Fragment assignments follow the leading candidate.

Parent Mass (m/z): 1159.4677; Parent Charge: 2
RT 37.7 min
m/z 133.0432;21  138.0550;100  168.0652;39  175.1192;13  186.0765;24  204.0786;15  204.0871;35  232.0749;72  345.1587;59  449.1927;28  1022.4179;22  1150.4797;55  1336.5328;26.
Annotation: {"175.1192": "y1 +R", "449.1927": "y3 +C[Carbamidomethyl]N", "1022.4179": "y8", "1150.4797": "y10 +GA", "1336.5328": "y12 +AD", "232.0749": "b2 +C[Carbamidomethyl]A", "345.1587": "b3 +L", "133.0432": "a1", "204.0786": "a2"}
Matches:
1. C[Carbamidomethyl]ALEDETYADGAETEVDC[Carbamidomethyl]NR, 0.90
PTMs: carbamidomethylation on C1 and carbamidomethylation on C18
Calculated mass: 2316.9111 Da
Precursor error: +4.2 ppm
Share of listed intensity explained: 61%
Cleavages seen: 7 of 19
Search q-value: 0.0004
Measured neutral mass: 2316.921 Da
Residues the ladder does not order: C1-A2, E4-Y8, A9-D10, G11-A12, E13-D17, C18-N19

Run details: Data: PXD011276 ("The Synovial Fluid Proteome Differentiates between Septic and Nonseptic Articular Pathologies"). In terms of species, the sample is from Equus caballus. Recorded for this sample: material: synovial fluid; health: healthy; collection: post mortem, abattoir; extract: ProteoMiner low-abundance protein enrichment, on-bead tryptic digest. The peptides result from digestion with trypsin. For these measurements the instrument was Q Exactive.